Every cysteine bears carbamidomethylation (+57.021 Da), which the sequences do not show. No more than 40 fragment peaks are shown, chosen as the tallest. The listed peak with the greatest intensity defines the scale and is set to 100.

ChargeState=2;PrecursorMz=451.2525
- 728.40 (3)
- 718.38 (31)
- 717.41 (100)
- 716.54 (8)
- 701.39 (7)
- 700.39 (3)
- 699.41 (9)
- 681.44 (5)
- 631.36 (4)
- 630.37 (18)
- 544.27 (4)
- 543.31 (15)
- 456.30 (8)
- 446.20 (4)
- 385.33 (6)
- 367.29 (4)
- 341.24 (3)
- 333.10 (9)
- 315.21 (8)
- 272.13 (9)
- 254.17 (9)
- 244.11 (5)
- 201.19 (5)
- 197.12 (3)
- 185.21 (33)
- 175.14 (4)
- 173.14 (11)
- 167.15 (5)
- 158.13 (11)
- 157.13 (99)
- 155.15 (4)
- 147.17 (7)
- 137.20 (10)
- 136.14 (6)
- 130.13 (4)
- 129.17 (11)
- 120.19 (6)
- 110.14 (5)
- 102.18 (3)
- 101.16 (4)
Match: AISSSAISR[Label:13C(6)15N(4)] - high, 99%
Molecular formula: C30[13C]6H66N8[15N]4O14
Calculated mass: 900.4904 Da
Explained intensity: 71%
Bond coverage: 4 of 8
Protein match: Cleavage and polyadenylation specificity factor subunit 6 (CPSF6, Q16630)
Residues: 423-431
Precursor neutral mass: 900.490 Da
Order taken from the database: A1-I2, I7-R9
Fragment matches: 385.33 is y3+; 456.30 is y4+; 543.31 is y5+; 717.41 is y7+; 446.20 is b5+; 367.29 is y3-H2O+; 341.24 is b4-H2O+; 157.13 is a2+; 244.11 is a3+; 185.21 is y1+ or b2+; 254.17 is b3-H2O+ or y2-H2O+; 272.13 is y2+ or b3+; 630.37 is y6+ or b7+; 699.41 is b8-H2O+ or y7-H2O+; 544.27 is y5+ isotope; 718.38 is y7+ isotope

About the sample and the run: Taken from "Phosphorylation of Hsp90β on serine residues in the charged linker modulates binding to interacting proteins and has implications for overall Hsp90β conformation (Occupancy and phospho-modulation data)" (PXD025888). The sample under study is from Homo sapiens. The peptides were measured on Orbitrap Fusion. Fragment m/z values are accurate only to about 0.5.